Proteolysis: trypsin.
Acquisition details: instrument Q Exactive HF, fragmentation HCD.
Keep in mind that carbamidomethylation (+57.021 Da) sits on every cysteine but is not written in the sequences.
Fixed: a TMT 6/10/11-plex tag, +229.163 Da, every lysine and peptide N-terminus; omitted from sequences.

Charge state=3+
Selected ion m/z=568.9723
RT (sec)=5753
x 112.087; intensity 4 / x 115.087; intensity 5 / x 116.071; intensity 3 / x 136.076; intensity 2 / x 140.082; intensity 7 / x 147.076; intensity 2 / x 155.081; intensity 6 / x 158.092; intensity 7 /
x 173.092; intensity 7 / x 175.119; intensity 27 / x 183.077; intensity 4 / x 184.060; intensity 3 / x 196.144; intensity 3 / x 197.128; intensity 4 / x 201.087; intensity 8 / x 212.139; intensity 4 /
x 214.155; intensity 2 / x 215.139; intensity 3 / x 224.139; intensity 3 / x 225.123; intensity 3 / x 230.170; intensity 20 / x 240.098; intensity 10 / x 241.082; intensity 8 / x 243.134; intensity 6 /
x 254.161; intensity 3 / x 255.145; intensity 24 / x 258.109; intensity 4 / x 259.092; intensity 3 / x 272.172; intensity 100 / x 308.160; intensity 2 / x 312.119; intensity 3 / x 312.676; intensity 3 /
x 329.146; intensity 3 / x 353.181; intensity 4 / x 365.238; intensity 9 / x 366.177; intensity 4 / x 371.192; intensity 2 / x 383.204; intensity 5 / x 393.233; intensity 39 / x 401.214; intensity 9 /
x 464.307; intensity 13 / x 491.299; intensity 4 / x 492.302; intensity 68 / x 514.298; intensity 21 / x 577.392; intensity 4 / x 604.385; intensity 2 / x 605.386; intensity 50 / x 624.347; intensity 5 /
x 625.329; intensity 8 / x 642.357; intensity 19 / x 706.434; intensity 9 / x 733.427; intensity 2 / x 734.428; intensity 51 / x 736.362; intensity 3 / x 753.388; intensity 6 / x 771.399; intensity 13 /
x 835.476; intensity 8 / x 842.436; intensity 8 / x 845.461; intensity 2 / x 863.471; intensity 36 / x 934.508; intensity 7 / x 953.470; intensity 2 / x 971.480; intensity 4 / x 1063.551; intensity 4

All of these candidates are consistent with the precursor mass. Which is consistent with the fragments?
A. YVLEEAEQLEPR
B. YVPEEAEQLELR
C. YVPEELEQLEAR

A, peptide YVLEEAEQLEPR. Number of matched b and y ions: 15 for A, 3 for B and 3 for C.

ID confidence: near certain
Labelled peaks: 112.087: imm(R-NH3), 136.076: imm(Y), 158.092: y(1)-NH3, 173.092: int. EA-CO, 175.119: y(1), 183.077: int. EA-H2O, 201.087: int. EA, 215.139: int. LE-CO, 225.123: int. LE-H2O, 230.170: tag ion, 240.098: int. EQ-H2O, 241.082: int. EE-H2O, 243.134: int. LE, 254.161: y(2)-H2O, 255.145: y(2)-NH3, 258.109: int. EQ, 259.092: int. EE, 272.172: y(2), 312.676: y(5)-H2O²⁺, 329.146: int. AEQ, 353.181: int. EQL-H2O, 365.238: a(1), 371.192: int. EQL, 383.204: y(3)-H2O, 393.233: b(1), 401.214: y(3), 464.307: a(2), 492.302: b(2), 514.298: y(4), 577.392: a(3), 605.386: b(3), 624.347: y(5)-H2O, 625.329: y(5)-NH3, 642.357: y(5), 706.434: a(4), 734.428: b(4), 753.388: y(6)-H2O, 771.399: y(6), 835.476: a(5), 842.436: y(7), 845.461: b(5)-H2O, 863.471: b(5), 934.508: b(6), 953.470: y(8)-H2O, 971.480: y(8), 1063.551: b(7)